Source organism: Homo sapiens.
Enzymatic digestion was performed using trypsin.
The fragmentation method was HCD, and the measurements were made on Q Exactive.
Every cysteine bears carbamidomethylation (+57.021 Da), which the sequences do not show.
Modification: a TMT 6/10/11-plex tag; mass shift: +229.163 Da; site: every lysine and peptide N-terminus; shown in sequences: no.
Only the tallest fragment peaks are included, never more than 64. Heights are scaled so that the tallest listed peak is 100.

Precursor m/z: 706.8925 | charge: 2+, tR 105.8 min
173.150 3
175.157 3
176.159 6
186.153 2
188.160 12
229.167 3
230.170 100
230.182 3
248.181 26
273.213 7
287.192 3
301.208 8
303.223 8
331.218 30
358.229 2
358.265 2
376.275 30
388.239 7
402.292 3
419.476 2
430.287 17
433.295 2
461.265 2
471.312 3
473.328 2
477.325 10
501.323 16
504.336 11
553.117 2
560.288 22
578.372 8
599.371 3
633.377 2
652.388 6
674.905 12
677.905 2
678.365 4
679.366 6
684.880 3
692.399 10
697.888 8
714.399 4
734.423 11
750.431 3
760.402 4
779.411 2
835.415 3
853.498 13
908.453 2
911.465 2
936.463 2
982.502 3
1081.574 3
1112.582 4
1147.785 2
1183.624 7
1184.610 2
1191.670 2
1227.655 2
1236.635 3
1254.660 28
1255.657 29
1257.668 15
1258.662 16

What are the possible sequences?
ASGDFQTTK (secure)

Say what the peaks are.
230.170 -> cleaved tag; 273.213 -> a1; 301.208 -> b1; 358.265 -> y1-H2O; 376.275 -> y1; 388.239 -> b2; 477.325 -> y2; 560.288 -> b4; 578.372 -> y3; 697.888 -> precursor-H2O 2+; 835.415 -> b6; 853.498 -> y5; 936.463 -> b7; 1112.582 -> y8

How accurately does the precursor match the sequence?
The calculated value is m/z 706.8929, and the resulting error is -0.6 ppm.